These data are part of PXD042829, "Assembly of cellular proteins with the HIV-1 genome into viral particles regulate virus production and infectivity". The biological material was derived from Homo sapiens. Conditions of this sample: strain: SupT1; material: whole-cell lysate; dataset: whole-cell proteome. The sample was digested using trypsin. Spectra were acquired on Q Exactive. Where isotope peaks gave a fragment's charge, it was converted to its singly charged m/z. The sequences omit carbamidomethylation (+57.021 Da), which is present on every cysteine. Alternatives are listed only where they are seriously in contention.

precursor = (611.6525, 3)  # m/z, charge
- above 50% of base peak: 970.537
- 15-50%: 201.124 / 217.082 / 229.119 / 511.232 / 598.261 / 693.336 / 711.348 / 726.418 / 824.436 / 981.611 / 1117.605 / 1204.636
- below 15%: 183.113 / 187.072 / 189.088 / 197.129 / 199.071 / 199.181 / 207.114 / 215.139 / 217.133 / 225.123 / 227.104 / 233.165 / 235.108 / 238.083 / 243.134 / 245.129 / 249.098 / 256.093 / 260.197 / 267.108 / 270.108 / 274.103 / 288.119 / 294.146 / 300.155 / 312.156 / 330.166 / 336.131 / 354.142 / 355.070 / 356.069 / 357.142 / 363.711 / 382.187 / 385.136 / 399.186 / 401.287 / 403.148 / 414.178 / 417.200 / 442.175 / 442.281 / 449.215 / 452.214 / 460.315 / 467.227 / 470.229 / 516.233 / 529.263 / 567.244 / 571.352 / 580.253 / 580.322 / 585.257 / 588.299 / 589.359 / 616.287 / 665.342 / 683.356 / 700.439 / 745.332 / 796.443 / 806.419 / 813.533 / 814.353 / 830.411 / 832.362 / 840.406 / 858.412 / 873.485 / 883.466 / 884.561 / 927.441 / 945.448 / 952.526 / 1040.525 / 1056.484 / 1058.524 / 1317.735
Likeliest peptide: IDASELSFPFHESILK
Assignment confidence: 0.99
PTMs: none
Theoretical neutral mass: 1831.9356 Da
Share of listed intensity explained: 58%
Protein's organism: Homo sapiens
Stretches of unproven order: I1-D2, S4-E5, S13-I14, L15-K16
Ions assigned:
- a2, 201.124
- b2, 229.119
- int(DAS-18), 256.093
- y2, 260.197
- int(ASE-18), 270.108
- int(DAS), 274.103
- int(ASE), 288.119
- b3, 300.155
- int(SEL-18), 312.156
- int(SEL), 330.166
- int(HES-18), 336.131
- int(HES), 354.142
- y6(2+), 363.711
- int(PFH), 382.187
- int(DASE), 403.148
- int(FHE), 414.178
- int(SELS), 417.200
- y4, 460.315
- int(HESI), 467.227
- int(PFHE), 511.232
- b5, 516.233
- y5-18, 571.352
- y5, 589.359
- int(PFHES), 598.261
- int(PFHESI), 711.348
- y6, 726.418
- y7, 873.485
- y8-18, 952.526
- y8, 970.537
- y9, 1117.605
- y10, 1204.636
- y11, 1317.735